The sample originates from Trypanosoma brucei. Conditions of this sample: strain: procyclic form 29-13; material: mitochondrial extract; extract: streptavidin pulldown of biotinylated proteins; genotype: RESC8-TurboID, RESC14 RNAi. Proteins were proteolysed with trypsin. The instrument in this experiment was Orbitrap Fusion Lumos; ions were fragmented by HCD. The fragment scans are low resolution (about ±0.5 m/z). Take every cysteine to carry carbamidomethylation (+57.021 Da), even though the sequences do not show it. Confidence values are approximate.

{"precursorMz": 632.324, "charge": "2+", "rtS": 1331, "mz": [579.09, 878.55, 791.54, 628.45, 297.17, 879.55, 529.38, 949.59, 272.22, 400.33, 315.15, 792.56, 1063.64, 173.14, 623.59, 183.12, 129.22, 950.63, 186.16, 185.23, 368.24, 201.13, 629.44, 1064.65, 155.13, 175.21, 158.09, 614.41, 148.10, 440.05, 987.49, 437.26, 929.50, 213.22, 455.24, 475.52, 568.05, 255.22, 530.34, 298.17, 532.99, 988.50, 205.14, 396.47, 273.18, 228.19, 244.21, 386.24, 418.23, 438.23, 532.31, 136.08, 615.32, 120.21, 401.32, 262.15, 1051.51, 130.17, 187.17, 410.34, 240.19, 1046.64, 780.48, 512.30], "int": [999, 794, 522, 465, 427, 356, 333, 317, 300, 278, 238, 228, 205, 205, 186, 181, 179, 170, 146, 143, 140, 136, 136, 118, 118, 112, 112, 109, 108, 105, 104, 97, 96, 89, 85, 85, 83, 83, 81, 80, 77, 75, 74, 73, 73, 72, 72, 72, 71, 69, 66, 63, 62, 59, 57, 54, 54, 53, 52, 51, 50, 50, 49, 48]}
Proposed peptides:
* EANASYVEKPR - 99%
Modifications: none
Theoretical neutral mass: 1262.6255 Da
Explained intensity: 66%
Backbone bonds with an ion: 10 of 10
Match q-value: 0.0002
Taxon: Trypanosoma brucei
Order taken from the database: none
Annotation: y7 878.55 | y6 791.54 | y5 628.45 | b3-H2O 297.17 | y7 isotope 879.55 | y4 529.38 | y8 949.59 | y2 272.22 | y3 400.33 | b3 315.15 | y6 isotope 792.56 | y9 1063.64 | a2 173.14 | prec-H2O^2+ 623.59 | b2-H2O 183.12 | y8 isotope 950.63 | b4-H2O 368.24 | b2 201.13 | y5 isotope 629.44 | y9 isotope 1064.65 | y1 175.21 | y7^2+ 440.05 | b5-H2O 455.24 | y8^2+ 475.52 | y10^2+ 568.05 | y2-NH3 255.22 | y4 isotope 530.34 | y6^2+ 396.47 | b4 386.24 | y9^2+ 532.31 | imm(Y) 136.08 | y3 isotope 401.32 | y9-NH3 1046.64 | y4-NH3 512.30